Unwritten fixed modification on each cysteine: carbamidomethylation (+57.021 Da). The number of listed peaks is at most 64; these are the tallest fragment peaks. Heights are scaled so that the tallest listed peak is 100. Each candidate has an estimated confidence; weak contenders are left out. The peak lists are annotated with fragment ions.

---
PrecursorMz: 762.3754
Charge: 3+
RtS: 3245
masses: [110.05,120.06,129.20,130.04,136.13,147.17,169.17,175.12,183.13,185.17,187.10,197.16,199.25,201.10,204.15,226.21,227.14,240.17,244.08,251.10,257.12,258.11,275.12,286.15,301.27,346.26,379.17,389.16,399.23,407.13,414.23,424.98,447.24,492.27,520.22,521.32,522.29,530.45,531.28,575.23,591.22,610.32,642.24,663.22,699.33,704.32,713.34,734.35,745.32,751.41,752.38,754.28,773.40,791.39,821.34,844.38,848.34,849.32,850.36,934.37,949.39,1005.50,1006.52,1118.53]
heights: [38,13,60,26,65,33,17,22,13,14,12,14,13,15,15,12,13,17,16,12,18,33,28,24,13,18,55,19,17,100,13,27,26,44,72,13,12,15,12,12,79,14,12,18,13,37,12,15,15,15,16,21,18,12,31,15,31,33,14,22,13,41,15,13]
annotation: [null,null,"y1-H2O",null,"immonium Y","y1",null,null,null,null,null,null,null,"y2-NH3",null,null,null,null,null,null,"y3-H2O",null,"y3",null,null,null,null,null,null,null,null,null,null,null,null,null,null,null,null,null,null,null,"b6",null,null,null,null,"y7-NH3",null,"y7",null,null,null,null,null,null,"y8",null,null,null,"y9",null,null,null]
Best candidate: VKNQGDLPAYSYTPPYTDGAK
Reliability: probable
Chemical formula: C103H153N25O34 | Theoretical neutral mass: 2284.1012 Da | Error: +1.4 ppm | Share of listed intensity explained: 20% | Cleavages seen: 6 of 20 | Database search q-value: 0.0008

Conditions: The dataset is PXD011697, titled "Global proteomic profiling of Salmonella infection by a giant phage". Biological source: Salmonella phage SPN3US. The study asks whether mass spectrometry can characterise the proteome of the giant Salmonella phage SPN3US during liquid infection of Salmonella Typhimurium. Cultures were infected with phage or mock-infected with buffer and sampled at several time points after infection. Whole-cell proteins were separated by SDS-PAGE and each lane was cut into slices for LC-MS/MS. Experimental condition: material: cells; medium: M9CA medium with glucose. Peptides were generated by digestion with trypsin. Spectra from Orbitrap Fusion Lumos. Fragment m/z values are accurate only to about 0.5.